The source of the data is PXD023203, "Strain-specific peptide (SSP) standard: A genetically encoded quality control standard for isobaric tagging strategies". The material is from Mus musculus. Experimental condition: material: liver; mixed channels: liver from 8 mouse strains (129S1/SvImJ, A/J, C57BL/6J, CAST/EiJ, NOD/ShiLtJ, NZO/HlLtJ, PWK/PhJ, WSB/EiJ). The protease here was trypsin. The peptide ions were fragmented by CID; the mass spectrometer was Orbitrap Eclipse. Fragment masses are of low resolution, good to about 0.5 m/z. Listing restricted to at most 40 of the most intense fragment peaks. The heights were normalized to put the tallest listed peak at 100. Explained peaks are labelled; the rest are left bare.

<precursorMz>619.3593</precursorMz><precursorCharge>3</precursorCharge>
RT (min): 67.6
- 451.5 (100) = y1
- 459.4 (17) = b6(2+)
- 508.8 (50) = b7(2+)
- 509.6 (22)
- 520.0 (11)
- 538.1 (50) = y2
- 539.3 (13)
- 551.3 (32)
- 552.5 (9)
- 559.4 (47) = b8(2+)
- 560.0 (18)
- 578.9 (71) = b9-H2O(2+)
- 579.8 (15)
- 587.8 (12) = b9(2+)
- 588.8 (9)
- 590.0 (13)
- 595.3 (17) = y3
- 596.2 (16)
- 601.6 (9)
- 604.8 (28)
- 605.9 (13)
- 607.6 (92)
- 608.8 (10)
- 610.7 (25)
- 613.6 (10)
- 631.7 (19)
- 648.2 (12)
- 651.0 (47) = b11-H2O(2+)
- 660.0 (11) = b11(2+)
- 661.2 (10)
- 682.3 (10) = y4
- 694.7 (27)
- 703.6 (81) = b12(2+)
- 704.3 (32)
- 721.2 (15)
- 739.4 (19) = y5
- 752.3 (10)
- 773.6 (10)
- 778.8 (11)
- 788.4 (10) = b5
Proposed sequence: [TMTpro]-SPVSIEVTGSGSK[TMTpro]
Estimated confidence: 99%
Modified residues: a TMTpro tag on the N-terminus and a TMTpro tag on K13
Formula: C68[13C]14H140N16[15N]4O27
Monoisotopic mass: 1855.0548 Da
Error: +0.7 ppm
Bond coverage: 8 of 12
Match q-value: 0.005
From protein: Complement component C8 alpha chain (C8a, Q8K182)
Location: 259-271
Taxon: Mus musculus
Neutral mass: 1855.056 Da
Order not fixed by the main ion series: S1-I5